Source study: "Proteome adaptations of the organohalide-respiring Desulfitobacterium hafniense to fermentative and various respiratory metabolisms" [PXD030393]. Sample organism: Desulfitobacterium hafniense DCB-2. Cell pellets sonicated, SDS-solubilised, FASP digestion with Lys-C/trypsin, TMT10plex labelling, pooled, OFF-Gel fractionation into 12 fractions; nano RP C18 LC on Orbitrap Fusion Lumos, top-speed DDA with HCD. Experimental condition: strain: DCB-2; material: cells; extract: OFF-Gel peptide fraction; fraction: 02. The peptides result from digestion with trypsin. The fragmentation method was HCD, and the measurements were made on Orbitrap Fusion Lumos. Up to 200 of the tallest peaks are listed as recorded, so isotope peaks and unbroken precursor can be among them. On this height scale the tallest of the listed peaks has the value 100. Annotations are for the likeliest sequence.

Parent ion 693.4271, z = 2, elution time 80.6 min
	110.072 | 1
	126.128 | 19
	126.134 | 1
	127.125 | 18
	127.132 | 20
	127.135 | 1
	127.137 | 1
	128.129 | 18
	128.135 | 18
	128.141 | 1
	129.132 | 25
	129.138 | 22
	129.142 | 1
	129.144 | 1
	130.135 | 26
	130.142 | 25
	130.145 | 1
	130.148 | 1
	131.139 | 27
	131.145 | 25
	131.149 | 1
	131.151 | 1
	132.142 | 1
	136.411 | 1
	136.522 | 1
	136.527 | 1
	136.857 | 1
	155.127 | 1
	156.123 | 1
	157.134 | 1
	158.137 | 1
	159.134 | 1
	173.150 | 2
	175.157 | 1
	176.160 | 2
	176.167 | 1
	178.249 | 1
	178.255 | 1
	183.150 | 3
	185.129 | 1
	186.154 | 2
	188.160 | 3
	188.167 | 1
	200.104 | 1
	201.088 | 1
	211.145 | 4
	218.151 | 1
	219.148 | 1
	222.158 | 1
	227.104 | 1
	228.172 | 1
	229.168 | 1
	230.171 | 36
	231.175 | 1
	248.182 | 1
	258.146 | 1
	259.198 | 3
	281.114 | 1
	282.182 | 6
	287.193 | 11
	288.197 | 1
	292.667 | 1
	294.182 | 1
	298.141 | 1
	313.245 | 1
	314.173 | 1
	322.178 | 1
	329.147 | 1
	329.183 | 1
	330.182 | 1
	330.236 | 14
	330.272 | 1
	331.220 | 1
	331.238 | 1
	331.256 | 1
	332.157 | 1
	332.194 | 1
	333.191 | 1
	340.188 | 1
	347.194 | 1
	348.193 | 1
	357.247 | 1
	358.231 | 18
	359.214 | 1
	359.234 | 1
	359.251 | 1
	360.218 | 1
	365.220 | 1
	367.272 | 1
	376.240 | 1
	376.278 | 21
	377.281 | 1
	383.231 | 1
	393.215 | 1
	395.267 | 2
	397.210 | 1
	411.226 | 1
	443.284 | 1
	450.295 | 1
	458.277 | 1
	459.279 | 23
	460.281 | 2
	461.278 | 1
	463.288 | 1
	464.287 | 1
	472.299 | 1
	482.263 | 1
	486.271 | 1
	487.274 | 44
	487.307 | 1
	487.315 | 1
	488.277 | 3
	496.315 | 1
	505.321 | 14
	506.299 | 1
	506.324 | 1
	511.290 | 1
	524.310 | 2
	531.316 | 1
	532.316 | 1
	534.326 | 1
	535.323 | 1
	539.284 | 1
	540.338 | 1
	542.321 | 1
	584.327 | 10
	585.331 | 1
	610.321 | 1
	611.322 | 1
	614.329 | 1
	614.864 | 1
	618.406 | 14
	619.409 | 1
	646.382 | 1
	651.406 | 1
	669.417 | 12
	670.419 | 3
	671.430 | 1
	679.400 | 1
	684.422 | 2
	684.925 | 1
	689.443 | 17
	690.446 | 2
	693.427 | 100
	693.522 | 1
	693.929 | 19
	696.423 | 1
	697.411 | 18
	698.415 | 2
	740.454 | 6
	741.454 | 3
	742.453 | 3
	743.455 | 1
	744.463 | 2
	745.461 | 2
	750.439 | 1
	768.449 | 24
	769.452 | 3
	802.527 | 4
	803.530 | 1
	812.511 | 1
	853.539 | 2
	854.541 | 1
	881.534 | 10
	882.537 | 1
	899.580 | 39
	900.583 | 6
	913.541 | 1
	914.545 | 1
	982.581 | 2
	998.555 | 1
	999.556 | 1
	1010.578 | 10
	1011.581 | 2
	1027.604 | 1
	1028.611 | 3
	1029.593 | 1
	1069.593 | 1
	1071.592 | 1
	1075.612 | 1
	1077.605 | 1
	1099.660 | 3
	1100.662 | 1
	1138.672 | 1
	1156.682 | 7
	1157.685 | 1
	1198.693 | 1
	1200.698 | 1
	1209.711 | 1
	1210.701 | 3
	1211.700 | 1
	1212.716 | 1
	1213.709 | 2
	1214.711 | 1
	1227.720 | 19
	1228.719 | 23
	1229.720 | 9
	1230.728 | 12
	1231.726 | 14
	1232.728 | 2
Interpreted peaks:
376.278 → y1
505.321 → y2
618.406 → y3
689.443 → y4
802.527 → y5
899.580 → y6
450.295 → y6 2+
1099.660 → y8
287.193 → b1
358.231 → b2
487.274 → b3
584.327 → b4
697.411 → b5
768.449 → b6
881.534 → b7
1010.578 → b8
359.251 → y1-NH3
487.307 → y2-H2O
671.430 → y4-H2O
506.299 → y7-NH3 2+
679.400 → b5-H2O
750.439 → b6-H2O
259.198 → a1
330.236 → a2
459.279 → a3
669.417 → a5
740.454 → a6
853.539 → a7
982.581 → a8
684.422 → parent-H2O 2+
693.427 → parent 2+
157.134 → internal LA-CO
183.150 → internal PL-CO
185.129 → internal LA
201.088 → internal AE
211.145 → internal PL
227.104 → internal EP
282.182 → internal PLA
298.141 → internal AEP
314.173 → internal ALE
322.178 → internal EPL-H2O
340.188 → internal EPL
395.267 → internal PLAL
411.226 → internal AEPL
524.310 → internal PLALE
230.171 → cleaved tag
126.128 → reporter ion
126.134 → reporter ion
127.125 → reporter ion
127.132 → reporter ion
127.135 → reporter ion
127.137 → reporter ion
128.129 → reporter ion
128.135 → reporter ion
128.141 → reporter ion
129.132 → reporter ion
129.138 → reporter ion
129.142 → reporter ion
129.144 → reporter ion
130.135 → reporter ion
130.142 → reporter ion
130.145 → reporter ion
130.148 → reporter ion
131.139 → reporter ion
131.145 → reporter ion
131.149 → reporter ion
131.151 → reporter ion
231.175 → cleaved tag M+1
288.197 → b1 M+1
331.238 → a2 M+1
359.234 → b2 M+1
377.281 → y1 M+1
460.281 → a3 M+1
488.277 → b3 M+1
506.324 → y2 M+1
585.331 → b4 M+1
619.409 → y3 M+1
670.419 → a5 M+1
684.925 → parent-H2O 2+ M+1
690.446 → y4 M+1
693.929 → parent 2+ M+1
698.415 → b5 M+1
741.454 → a6 M+1
742.453 → a6 M+2
743.455 → a6 M+3
769.452 → b6 M+1
803.530 → y5 M+1
854.541 → a7 M+1
882.537 → b7 M+1
900.583 → y6 M+1
1011.581 → b8 M+1
1100.662 → y8 M+1
Shortlist: {"(+229.16)-GAEPLALEK(+229.16)": 0.99}
Modifications: a TMT 6/10/11-plex tag on the N-terminus and a TMT 6/10/11-plex tag on K9
Formula: C57[13C]8H110N12[15N]2O18
Theoretical neutral mass: 1384.8332 Da
Backbone bonds with an ion: 8 of 8
Protein: Flagellar biosynthesis protein FlhF (Dhaf_4133, B8FTQ0)
Residues: 95-103
Stretches of unproven order: none